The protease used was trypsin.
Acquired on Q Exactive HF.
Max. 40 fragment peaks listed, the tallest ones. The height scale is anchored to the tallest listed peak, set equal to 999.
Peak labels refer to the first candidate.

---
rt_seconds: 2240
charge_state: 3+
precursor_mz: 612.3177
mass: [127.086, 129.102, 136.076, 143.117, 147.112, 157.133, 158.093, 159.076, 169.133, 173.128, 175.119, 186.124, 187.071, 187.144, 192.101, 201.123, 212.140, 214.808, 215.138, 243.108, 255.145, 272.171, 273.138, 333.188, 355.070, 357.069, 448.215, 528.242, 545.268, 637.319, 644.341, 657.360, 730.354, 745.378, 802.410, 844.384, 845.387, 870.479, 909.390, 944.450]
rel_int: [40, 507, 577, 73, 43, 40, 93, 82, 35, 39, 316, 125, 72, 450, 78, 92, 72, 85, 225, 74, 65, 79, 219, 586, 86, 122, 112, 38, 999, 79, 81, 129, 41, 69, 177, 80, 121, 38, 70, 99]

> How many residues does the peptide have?
The peptide is 17 residues long.

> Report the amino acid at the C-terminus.
Arginine, written R.

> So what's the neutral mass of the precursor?
Neutral mass = 3 × (m/z − 1.00728) = 1833.931 Da.

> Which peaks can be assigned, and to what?
* 136.08 = imm Y
* 158.09 = y_1-NH3
* 159.08 = internal TG
* 173.13 = internal TV-CO
* 175.12 = y_1
* 187.07 = internal GE
* 187.14 = internal LT-CO
* 201.12 = internal TV
* 215.14 = internal LT
* 243.11 = internal NQ
* 273.14 = y_5 2+
* 333.19 = y_3
* 448.22 = y_4
* 528.24 = y_5-NH3
* 545.27 = y_5
* 637.32 = b_12-NH3 2+
* 644.34 = y_6
* 745.38 = y_7
* 802.41 = y_8

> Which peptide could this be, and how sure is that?
* VKNQLTGEYGTVPDTGR	near certain